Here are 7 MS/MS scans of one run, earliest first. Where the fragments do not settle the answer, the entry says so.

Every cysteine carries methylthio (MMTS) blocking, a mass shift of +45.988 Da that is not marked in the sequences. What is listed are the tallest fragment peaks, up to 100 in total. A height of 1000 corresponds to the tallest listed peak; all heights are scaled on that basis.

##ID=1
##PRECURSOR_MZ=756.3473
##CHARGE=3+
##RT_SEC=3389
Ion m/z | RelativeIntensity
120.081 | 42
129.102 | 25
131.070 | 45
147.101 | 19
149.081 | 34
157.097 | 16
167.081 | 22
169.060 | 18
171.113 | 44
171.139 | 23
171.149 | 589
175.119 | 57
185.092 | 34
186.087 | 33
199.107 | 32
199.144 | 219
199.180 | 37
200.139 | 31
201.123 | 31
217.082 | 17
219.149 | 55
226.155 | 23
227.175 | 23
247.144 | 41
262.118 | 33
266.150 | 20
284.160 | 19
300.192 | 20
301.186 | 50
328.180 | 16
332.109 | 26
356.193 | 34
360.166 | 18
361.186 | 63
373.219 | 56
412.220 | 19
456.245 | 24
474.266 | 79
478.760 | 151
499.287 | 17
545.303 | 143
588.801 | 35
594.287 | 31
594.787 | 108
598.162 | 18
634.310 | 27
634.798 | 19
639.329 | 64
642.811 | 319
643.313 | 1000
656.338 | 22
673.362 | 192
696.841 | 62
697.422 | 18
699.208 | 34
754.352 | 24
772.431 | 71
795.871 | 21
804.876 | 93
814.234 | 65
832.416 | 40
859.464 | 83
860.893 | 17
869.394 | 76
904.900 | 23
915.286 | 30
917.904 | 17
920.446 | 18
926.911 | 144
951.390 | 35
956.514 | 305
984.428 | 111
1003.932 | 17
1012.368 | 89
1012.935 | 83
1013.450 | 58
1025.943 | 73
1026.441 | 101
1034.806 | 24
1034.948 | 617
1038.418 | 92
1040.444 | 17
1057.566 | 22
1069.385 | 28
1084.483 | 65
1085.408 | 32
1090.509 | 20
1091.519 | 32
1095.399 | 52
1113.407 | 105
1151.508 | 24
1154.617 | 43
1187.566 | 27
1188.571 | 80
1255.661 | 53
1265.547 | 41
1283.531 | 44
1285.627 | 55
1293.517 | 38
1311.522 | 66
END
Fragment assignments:
y1 +R 175.119
y3 +PT 373.219
y4 +T 474.266
y5 +A 545.303
y6 +Q 673.362
y7 +V 772.431
y8 +S 859.464
y9 +P 956.514
y9^2+ 478.760
y10 +T 1057.566
y11 +P 1154.617
y12 +T 1255.661
y14^2+ +D[+21.9819]D 754.352
y15^2+ +T 804.876
y16^2+ +E 869.394
y17^2+ +D 926.911
y18^2+ +D 984.428
y19^2+ +T 1034.948
y20^2+ +V 1084.483
b2 +VV 199.144
b3 +T 300.192
b9 1012.368
b12 +TPT 1311.522
y3-NH3 356.193
y6-NH3 656.338
y6-H2O^2+ 328.180
y15-H2O^2+ 795.871
y17-H2O^2+ 917.904
y19-H2O^2+ 1025.943
y19-NH3^2+ 1026.441
b10-H2O 1095.399
b12-H2O 1293.517
a2 171.149
a12 1283.531
internal PS-CO 157.097
internal PS-H2O 167.081
internal TP-CO 171.113
internal PS 185.092
internal TP 199.107
internal VT 201.123
internal TD 217.082
internal PSV-H2O 266.150
internal PSV 284.160
internal TDD 332.109
internal PSVQ 412.220
What it could be:
  VVTDDETDDTPTPSVQATPTR + a sodium ion in place of a proton (+21.982 Da) (site open), probability 90%
Precursor neutral mass: 2266.020 Da

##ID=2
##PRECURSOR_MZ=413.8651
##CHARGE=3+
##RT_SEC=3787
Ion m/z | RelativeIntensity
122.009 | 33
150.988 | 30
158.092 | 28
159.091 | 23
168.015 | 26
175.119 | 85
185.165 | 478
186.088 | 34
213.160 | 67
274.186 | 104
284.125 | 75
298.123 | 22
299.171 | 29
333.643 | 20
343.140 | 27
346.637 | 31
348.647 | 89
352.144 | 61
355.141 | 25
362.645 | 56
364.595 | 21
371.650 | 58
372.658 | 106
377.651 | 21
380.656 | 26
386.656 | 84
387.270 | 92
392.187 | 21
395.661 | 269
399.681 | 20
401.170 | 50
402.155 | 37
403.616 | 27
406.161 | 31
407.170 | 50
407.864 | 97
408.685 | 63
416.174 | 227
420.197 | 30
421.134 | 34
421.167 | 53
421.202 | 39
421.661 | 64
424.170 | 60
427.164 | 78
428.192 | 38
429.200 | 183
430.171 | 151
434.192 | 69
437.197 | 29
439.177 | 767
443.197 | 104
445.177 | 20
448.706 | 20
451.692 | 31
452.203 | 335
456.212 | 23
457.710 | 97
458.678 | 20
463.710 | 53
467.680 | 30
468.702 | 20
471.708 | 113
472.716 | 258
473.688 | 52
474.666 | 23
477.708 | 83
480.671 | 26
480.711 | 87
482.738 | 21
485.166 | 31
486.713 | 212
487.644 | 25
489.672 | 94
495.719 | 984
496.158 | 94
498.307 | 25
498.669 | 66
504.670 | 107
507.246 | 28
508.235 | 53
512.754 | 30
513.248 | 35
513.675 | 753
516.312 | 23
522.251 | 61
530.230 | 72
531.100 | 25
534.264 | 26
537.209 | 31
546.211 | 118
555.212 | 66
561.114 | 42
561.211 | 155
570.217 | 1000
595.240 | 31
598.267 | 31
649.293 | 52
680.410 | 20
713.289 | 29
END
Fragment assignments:
y1 +R 175.119
y2 +V 274.186
y3 +L 387.270
y4 +E 516.312
y7^2+ +VE[+37.9469]E 456.212
y8^2+ +I 512.754
b5 595.240
y1-NH3 158.092
y4-H2O 498.307
p-H2O^3+ 407.864
What it could be:
  SQIVEEELVR with a calcium ion in place of two protons (+37.947 Da); the site is not settled, probability 40%
Precursor neutral mass: 1238.573 Da

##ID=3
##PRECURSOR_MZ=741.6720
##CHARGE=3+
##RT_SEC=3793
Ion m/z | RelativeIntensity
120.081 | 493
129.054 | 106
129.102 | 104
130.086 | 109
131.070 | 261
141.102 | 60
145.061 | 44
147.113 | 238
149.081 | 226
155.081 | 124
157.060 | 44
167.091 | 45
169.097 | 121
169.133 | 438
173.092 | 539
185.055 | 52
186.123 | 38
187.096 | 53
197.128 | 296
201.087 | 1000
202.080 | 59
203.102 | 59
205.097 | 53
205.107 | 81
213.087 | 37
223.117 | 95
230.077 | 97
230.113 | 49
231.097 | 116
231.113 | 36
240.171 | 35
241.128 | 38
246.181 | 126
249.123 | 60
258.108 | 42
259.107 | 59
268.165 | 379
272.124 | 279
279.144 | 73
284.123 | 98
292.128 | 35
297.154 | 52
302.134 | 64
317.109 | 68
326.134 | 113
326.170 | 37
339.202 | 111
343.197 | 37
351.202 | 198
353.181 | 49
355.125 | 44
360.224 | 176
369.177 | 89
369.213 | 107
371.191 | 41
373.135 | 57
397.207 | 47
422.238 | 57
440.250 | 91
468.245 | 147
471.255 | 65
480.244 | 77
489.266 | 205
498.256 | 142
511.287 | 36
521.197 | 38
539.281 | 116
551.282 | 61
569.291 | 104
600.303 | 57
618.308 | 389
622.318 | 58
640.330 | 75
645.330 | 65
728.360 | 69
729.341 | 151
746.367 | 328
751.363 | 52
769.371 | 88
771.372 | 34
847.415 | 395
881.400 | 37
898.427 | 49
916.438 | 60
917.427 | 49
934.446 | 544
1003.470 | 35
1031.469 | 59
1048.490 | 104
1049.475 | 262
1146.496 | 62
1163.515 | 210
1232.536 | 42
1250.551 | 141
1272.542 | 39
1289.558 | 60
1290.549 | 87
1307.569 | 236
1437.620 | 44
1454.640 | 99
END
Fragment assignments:
y1 +K 147.113
y2 +V 246.181
y3 +N 360.224
y4 +E 489.266
y5 +E 618.308
y6 +Q 746.367
y7 +T 847.415
y8 +S 934.446
y9 +N[+0.9840] 1049.475
y10 +N 1163.515
y11 +S 1250.551
y12 +G 1307.569
y13 +F 1454.640
b2 +AE 201.087
b3 +A 272.124
b4 +P 369.177
b5 +V 468.245
b6 +A 539.281
b7 +T 640.330
b8 +E 769.371
b9 +F 916.438
b13 1289.558
y1-H2O 129.102
y1-NH3 130.086
y3-NH3 343.197
y4-H2O 471.255
y5-H2O 600.303
y6-H2O 728.360
y6-NH3 729.341
y8-NH3 917.427
y9-H2O 1031.469
y10-NH3 1146.496
y11-H2O 1232.536
y12-NH3 1290.549
y13-NH3 1437.620
b7-H2O 622.318
b8-H2O 751.363
b9-H2O 898.427
b13-NH3 1272.542
a2 173.092
a5 440.250
a6 511.287
internal AP-CO 141.102
internal GS 145.061
internal AP 169.097
internal PV-CO 169.133
internal PV 197.128
internal SN 202.080
internal TE-CO 203.102
internal FG 205.097
internal TE-H2O 213.087
internal NN[+0.9840] 230.077
internal TQ 230.113
internal TE 231.097
internal QE 258.108
internal APV 268.165
internal ATE-H2O 284.123
internal FGS 292.128
internal ATE 302.134
internal SNN[+0.9840] 317.109
internal APVA 339.202
internal EEN-H2O 355.125
internal PVAT 369.213
internal EEN 373.135
internal EAPV 397.207
internal PVATE 498.256
F immonium 120.081
What it could be:
  AEAPVATEFGSNN[+0.9840]STQEENVK, probability 60%
  AEAPVATEFGSN[+0.9840]NSTQEENVK, probability 35%
The doubt is over which residue is modified.
Precursor neutral mass: 2221.994 Da

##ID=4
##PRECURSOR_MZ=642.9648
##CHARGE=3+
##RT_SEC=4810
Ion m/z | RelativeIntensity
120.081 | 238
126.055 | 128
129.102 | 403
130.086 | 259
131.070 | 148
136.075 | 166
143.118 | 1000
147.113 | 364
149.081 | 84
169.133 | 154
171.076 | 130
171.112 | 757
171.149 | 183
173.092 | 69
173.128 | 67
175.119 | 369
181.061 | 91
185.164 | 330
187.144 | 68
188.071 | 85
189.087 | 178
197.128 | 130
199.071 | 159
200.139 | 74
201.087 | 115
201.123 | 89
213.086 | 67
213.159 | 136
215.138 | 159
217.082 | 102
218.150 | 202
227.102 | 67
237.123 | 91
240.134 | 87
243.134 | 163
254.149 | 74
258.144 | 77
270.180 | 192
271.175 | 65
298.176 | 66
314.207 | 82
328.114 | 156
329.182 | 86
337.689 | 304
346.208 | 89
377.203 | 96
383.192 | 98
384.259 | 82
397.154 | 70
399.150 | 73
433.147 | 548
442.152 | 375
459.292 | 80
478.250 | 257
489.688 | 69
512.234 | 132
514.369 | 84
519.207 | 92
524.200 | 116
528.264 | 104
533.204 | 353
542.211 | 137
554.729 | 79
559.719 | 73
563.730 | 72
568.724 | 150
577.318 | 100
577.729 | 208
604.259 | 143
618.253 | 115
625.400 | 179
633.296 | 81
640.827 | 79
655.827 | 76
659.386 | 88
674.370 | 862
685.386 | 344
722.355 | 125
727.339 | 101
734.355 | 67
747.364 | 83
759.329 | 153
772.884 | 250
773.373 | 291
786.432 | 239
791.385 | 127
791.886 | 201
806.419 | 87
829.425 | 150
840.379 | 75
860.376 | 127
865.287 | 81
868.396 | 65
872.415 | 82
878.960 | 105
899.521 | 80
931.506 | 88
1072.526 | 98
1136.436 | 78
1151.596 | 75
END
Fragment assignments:
y1 +K 147.113
y3 +TE 377.203
y4 +T 478.250
y5 +V 577.318
y6 +P 674.370
y6^2+ 337.689
y9 +SAV 931.506
y12^2+ +ID[+37.9469]I 655.827
y15^2+ +AAE 791.385
b2 +ES 217.082
y1-H2O 129.102
y1-NH3 130.086
y2-H2O 258.144
b2-H2O 199.071
b3-H2O 328.114
b4-H2O 399.150
b8-H2O 865.287
b11-H2O 1136.436
a2 189.087
internal PVT 298.176
internal PVTTE 528.264
y15^2+ isotope 791.886
What it could be:
  ESEAAEIDISAVPVTTEK with a calcium ion in place of two protons (+37.947 Da) (unlocalised), probability 90%
Precursor neutral mass: 1925.873 Da

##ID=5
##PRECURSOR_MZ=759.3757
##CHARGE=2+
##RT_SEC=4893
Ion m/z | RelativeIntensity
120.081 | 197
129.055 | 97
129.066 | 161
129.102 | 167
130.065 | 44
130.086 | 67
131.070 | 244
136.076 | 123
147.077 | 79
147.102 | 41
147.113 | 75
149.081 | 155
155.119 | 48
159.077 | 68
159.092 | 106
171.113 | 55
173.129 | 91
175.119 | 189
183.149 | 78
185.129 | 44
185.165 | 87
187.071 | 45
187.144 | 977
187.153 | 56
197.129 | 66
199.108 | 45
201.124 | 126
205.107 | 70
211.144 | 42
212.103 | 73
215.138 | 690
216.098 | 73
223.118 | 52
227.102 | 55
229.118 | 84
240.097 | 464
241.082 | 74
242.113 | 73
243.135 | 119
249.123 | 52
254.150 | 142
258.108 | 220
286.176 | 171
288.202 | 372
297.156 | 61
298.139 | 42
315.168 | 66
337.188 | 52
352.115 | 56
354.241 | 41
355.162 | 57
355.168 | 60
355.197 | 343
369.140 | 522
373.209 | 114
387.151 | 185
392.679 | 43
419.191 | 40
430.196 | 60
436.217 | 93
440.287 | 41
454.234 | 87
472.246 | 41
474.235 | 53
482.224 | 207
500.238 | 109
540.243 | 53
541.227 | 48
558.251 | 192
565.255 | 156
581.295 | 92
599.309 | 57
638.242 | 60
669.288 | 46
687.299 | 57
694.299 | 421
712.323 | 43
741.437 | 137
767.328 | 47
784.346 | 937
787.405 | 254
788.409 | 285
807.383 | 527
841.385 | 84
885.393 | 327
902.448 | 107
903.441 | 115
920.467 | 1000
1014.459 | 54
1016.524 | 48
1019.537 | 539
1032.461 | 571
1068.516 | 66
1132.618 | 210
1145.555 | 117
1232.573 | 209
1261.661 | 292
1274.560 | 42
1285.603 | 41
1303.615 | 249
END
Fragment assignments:
y1 +K 147.113
y4 +N[-17.0265]GE 430.196
y5 +Q 558.251
y6 +E 687.299
y7 +P 784.346
y7^2+ 392.679
y8 +T 885.393
y9 +F 1032.461
y10 +I 1145.555
y11 +S 1232.573
y12 +A 1303.615
b2 +TL 215.138
b3 +A 286.176
b4 +S 373.209
y1-H2O 129.102
y1-NH3 130.086
y3-H2O 315.168
y5-H2O 540.243
y5-NH3 541.227
y6-H2O 669.288
y9-H2O 1014.459
y12-H2O 1285.603
b2-H2O 197.129
b4-H2O 355.197
a2 187.144
internal PEQ 355.162
internal PEQN[-17.0265]GE 638.242
F immonium 120.081
What it could be:
  TLASIFTPEQN[-17.0265]GEK, probability 60%
  TLASIFTPEQ[-17.0265]NGEK, probability 10%
The doubt is over which residue is modified.
Precursor neutral mass: 1516.737 Da

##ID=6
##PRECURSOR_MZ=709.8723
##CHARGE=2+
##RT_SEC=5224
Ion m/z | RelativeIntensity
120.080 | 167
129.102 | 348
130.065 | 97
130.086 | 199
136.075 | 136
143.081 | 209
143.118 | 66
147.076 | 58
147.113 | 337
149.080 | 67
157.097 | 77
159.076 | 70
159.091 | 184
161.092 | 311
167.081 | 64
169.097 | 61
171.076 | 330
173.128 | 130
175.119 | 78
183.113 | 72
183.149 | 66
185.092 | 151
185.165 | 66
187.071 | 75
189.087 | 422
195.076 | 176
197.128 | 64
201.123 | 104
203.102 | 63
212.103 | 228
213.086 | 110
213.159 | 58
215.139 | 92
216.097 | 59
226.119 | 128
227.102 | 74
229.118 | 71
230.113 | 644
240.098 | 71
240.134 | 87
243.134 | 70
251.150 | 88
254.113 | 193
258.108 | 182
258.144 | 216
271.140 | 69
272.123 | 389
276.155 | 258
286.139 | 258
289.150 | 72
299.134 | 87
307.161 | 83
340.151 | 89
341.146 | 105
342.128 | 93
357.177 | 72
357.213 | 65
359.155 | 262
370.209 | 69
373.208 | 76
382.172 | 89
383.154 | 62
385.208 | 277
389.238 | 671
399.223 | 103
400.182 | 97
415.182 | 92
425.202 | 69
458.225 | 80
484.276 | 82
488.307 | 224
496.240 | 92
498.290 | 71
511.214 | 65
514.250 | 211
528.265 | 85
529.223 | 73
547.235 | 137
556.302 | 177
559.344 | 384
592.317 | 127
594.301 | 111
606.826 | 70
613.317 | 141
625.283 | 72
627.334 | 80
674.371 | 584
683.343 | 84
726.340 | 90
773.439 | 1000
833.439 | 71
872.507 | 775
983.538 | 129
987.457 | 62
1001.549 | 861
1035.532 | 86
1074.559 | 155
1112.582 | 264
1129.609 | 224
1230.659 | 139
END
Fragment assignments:
y1 +K 147.113
y2 +E 276.155
y3 +L 389.238
y4 +V 488.307
y5 +A 559.344
y6 +D 674.371
y7 +V 773.439
y8 +V 872.507
y9 +E 1001.549
y10 +Q 1129.609
y11 +T 1230.659
b2 +ST 189.087
b5 +TQE 547.235
y1-H2O 129.102
y1-NH3 130.086
y2-H2O 258.144
y9-H2O 983.538
y10-NH3 1112.582
y10-H2O^2+ 556.302
y11-H2O^2+ 606.826
b2-H2O 171.076
b3-H2O 272.123
b4-H2O 400.182
b5-H2O 529.223
a2 161.092
internal DA-CO 159.076
internal TT-H2O 185.092
internal VL-CO 185.165
internal DA 187.071
internal EV-CO 201.123
internal TT 203.102
internal TQ-H2O 212.103
internal VL 213.159
internal LE-CO 215.139
internal EV 229.118
internal TQ 230.113
internal QE-H2O 240.098
internal LE 243.134
internal QE 258.108
internal VDA 286.139
internal TQE-H2O 341.146
internal QEV 357.177
internal TQE 359.155
internal VVDA 385.208
internal DAVL 399.223
internal TQEV 458.225
What it could be:
  STTQEVVDAVLEK, probability 99%
Theoretical neutral mass: 1417.7300 Da
Intensity explained: 69%
Bonds covered: 11 of 12
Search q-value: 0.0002
Precursor neutral mass: 1417.730 Da
Order not fixed by the main ion series: S1-T2

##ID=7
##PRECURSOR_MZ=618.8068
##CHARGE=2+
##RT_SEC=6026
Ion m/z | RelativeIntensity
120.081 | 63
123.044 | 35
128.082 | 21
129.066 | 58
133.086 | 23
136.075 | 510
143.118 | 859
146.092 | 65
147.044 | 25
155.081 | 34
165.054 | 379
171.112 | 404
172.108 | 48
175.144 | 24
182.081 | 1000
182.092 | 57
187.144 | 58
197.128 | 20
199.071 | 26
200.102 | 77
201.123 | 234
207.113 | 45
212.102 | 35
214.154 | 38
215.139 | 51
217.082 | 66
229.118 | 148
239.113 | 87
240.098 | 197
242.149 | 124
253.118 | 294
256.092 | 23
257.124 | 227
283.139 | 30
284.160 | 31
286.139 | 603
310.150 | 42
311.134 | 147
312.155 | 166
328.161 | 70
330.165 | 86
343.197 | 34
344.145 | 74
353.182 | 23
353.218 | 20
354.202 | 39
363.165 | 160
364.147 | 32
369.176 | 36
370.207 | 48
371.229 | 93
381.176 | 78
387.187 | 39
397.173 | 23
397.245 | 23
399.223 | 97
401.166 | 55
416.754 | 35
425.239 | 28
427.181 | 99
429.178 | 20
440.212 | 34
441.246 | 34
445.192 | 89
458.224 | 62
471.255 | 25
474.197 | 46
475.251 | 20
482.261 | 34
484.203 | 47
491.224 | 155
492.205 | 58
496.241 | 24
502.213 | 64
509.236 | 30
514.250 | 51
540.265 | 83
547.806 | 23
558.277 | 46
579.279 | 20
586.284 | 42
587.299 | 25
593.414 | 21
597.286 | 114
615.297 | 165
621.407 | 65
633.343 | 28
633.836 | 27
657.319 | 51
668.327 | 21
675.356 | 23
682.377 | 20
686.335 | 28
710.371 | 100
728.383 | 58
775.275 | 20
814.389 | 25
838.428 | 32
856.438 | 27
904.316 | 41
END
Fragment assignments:
y1 +Y 182.081
y2 +A 253.118
y3 +Q 381.176
y4 +Q 509.236
b2 +GL 171.112
b3 +D 286.139
b4 +I 399.223
b5 +D 514.250
b6 +T 615.297
b7 +I 728.383
b8 +Q 856.438
y3-H2O 363.165
y3-NH3 364.147
y4-H2O 491.224
y4-NH3 492.205
b5-H2O 496.241
b6-H2O 597.286
b7-H2O 710.371
b8-H2O 838.428
a2 143.118
a4 371.229
a6 587.299
internal QA-CO 172.108
internal TI-CO 187.144
internal TI-H2O 197.128
internal DT-H2O 199.071
internal QA 200.102
internal LD-CO 201.123
internal IQ-CO 214.154
internal TI 215.139
internal DT 217.082
internal LD 229.118
internal IQ 242.149
internal QQ 257.124
internal IDT-H2O 312.155
internal QQA 328.161
internal IDT 330.165
internal TIQ 343.197
internal DID 344.145
internal IQQ 370.207
internal IQQA 441.246
internal DIDT 445.192
internal DTIQ 458.224
internal TIQQ 471.255
Y immonium 136.075
What it could be:
  GLDIDTIQQAY, probability 99%
Theoretical neutral mass: 1235.6034 Da
Intensity explained: 72%
Bonds covered: 9 of 10
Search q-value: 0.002
Precursor neutral mass: 1235.599 Da
Order not fixed by the main ion series: G1-L2

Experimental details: Organism(s): Marchantia polymorpha. Peptides were generated by digestion with trypsin. MS instrument: Orbitrap Exploris 480 | fragmentation: HCD.